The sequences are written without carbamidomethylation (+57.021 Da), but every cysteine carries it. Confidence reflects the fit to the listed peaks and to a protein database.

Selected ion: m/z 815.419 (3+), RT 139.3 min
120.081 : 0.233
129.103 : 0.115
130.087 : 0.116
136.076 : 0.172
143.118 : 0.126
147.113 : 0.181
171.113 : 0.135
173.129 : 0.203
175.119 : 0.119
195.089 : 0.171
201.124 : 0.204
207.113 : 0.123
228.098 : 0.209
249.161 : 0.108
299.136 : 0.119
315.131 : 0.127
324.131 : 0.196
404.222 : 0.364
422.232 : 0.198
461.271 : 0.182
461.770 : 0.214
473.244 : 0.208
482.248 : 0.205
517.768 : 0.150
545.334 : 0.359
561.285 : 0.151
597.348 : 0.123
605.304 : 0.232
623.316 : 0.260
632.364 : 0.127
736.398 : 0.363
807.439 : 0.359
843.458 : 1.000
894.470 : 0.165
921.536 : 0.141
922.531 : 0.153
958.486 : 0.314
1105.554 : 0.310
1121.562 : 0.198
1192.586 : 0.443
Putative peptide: GHEVTVLASSASISFDPNSPSTLK [0.99]
Mods: none; Intensity explained: 76%; Cleavages seen: 13 of 23; Protein match: UDP-glucuronosyltransferase 2B4 (UGT2B4, P06133); Taxon: Homo sapiens
Assigned peaks: 843.46 -> y8+, 1192.59 -> y11+, 404.22 -> b8++, 736.40 -> b7+, 545.33 -> y5+, 807.44 -> b8+, 958.49 -> y9+, 1105.55 -> y10+, 623.32 -> b6+, 120.08 -> immonium F, 605.30 -> b6-H2O+, 482.25 -> b10-H2O++, 201.12 -> int. VT, 173.13 -> int. VT-CO, 1121.56 -> b12-H2O+, 422.23 -> y8++, 324.13 -> b3+, 147.11 -> y1+, 195.09 -> b2+, 894.47 -> b9+, 561.29 -> b12-H2O++, 517.77 -> b11-H2O++, 632.36 -> y6+, 299.14 -> int. PNS, 130.09 -> y1-NH3+, 129.10 -> y1-H2O+

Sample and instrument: The material is from Homo sapiens. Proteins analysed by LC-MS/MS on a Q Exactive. Sample conditions: method: Q Exactive, LC-MS/MS. Digested with trypsin. The experiment used HCD for fragmentation.